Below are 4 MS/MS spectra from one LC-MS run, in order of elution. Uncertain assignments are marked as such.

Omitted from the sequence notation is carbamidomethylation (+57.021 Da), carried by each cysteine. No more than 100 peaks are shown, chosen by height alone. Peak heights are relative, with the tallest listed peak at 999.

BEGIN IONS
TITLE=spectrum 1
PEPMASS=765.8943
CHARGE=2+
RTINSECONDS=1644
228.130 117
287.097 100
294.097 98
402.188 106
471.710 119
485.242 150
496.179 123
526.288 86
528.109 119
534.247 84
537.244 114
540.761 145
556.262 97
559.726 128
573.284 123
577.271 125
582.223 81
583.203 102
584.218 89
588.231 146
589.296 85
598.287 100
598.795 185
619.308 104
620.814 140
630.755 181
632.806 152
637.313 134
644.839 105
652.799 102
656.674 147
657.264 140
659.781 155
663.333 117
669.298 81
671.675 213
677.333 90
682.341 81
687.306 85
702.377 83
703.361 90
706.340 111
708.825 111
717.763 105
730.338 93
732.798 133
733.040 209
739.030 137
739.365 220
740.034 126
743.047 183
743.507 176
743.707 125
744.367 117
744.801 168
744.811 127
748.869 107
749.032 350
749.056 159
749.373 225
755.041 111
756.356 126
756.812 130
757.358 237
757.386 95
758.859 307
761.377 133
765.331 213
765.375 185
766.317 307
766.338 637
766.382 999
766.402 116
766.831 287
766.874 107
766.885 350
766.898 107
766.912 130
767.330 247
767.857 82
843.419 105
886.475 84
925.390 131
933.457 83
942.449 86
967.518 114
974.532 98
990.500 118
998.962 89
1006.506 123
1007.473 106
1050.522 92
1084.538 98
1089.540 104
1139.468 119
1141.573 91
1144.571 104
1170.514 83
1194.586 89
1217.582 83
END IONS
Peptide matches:
1. INNTNLSAEEVAQK | 90%
Theoretical neutral mass: 1529.7686 Da
Intensity explained: 5%
Bonds covered: 4 of 13
What each peak is: y6 at 703.361 | y9 at 974.532 | b2 at 228.130 | b7 at 757.386 | y8-H2O at 843.419 | b7-H2O at 739.365

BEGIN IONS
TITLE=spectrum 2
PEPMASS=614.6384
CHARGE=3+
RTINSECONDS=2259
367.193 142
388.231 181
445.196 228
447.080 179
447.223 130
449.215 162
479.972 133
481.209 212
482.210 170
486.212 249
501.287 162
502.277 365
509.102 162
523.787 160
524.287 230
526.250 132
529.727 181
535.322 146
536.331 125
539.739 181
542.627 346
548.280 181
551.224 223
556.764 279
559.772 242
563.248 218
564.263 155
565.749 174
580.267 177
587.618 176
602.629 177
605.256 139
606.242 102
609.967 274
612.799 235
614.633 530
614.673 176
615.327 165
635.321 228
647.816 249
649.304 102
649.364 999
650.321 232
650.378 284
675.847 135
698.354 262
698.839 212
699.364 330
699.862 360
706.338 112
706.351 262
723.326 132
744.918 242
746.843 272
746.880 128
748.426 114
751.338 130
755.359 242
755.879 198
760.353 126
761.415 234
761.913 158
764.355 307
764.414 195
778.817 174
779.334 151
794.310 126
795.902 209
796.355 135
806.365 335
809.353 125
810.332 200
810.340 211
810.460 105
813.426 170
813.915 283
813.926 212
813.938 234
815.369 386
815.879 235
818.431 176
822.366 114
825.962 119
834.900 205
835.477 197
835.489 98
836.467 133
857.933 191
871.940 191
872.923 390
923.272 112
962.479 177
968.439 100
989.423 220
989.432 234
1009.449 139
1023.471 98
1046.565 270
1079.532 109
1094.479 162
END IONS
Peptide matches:
1. ESVEVHDPNSVNFLQK | 90%
Theoretical neutral mass: 1840.8955 Da
Intensity explained: 21%
Bonds covered: 7 of 15
What each peak is: y4 at 535.322 | y5 at 649.364 | y6 at 748.426 | y7 at 835.477 | y9 at 1046.565 | y9²⁺ at 523.787 | y12²⁺ at 699.364 | y14²⁺ at 813.426 | b4 at 445.196 | b7 at 796.355 | b10 at 1094.479 | y7-NH3 at 818.431 | y13-NH3²⁺ at 755.359 | b5-H2O at 526.250 | b9-H2O at 989.432 | y12²⁺ isotope at 699.862 | y14²⁺ isotope at 813.926

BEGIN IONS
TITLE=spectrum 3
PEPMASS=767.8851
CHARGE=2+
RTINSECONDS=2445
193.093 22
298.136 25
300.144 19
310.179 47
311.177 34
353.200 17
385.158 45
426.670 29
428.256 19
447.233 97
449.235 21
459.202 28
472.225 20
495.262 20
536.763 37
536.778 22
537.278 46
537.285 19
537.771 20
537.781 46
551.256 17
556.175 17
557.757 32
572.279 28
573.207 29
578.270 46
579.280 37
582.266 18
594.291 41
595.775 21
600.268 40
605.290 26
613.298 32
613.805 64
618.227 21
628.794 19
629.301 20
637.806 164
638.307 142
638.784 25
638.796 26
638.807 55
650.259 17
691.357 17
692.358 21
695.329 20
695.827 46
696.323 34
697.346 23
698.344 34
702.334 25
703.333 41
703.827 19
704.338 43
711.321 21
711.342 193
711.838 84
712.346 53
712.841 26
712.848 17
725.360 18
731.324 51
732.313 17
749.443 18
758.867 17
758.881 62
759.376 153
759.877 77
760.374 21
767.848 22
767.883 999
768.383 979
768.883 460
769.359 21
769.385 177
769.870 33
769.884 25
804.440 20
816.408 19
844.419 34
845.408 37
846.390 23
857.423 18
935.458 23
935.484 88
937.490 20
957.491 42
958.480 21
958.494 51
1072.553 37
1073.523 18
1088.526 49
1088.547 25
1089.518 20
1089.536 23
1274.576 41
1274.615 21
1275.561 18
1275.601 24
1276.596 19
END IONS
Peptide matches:
1. IFSDHMLIMHYK | 99%
Theoretical neutral mass: 1533.7472 Da
Intensity explained: 73%
Bonds covered: 10 of 11
What each peak is: y2 at 310.179 | y3 at 447.233 | y4 at 578.270 | y5 at 691.357 | y6 at 804.440 | y7 at 935.484 | y8 at 1072.553 | y8²⁺ at 536.778 | y9²⁺ at 594.291 | y10 at 1274.615 | y10²⁺ at 637.806 | y11²⁺ at 711.342 | b5 at 600.268 | b6 at 731.324 | b7 at 844.419 | b8 at 957.491 | b9 at 1088.526 | b10²⁺ at 613.298 | y10-H2O²⁺ at 628.794 | y10-NH3²⁺ at 629.301 | y11-H2O²⁺ at 702.334 | b5-H2O at 582.266 | a7 at 816.408 | precursor-H2O²⁺ at 758.881 | precursor-NH3²⁺ at 759.376 | precursor²⁺ at 767.883 | y8²⁺ isotope at 537.285 | y10²⁺ isotope at 638.307 | y10²⁺ 2nd isotope at 638.807 | y11²⁺ isotope at 711.838 | y11²⁺ 2nd isotope at 712.346 | y11²⁺ 3rd isotope at 712.848 | precursor-NH3²⁺ isotope at 759.877 | precursor-NH3²⁺ 2nd isotope at 760.374 | precursor²⁺ isotope at 768.383 | precursor²⁺ 2nd isotope at 768.883 | precursor²⁺ 3rd isotope at 769.385 | b9 isotope at 1089.536

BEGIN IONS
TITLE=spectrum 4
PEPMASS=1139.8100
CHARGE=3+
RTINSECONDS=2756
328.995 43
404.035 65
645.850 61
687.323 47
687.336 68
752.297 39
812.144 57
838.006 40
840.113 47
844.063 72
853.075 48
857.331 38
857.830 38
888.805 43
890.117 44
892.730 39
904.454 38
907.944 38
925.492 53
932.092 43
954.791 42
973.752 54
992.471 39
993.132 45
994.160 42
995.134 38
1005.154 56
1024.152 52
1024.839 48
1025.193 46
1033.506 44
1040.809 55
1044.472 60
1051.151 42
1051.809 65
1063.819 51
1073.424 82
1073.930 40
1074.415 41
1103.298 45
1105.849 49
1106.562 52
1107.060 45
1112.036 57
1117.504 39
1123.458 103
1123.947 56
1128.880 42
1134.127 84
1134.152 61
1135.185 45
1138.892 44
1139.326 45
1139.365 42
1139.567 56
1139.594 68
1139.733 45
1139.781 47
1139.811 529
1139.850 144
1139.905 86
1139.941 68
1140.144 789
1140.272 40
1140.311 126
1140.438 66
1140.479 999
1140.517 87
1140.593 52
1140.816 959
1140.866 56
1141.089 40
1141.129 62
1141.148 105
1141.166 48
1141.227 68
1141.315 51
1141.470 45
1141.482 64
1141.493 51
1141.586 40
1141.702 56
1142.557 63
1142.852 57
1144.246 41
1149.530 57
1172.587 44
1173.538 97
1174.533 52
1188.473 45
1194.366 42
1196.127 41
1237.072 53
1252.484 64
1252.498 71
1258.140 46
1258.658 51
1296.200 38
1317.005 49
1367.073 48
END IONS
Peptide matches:
1. KTSSDDNSTTDDDVMTTSDEVEEEVQEDAPK | 60%
What each peak is: y6 at 687.336 | y9 at 1044.472 | y10 at 1173.538 | b16²⁺ at 857.331 | b20²⁺ at 1073.424 | precursor-NH3³⁺ at 1134.127 | precursor³⁺ at 1139.811 | b16²⁺ isotope at 857.830 | b20²⁺ isotope at 1073.930 | y10 isotope at 1174.533

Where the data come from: The biological source of the sample is Candidatus Lokiarchaeum ossiferum. Recorded for this sample: material: formaldehyde-crosslinked cell lysate; treatment: anti-Lokiactin antibody pull-down; extract: immunoprecipitation, on-bead digest. Digestion: trypsin. Instrument | timsTOF HT.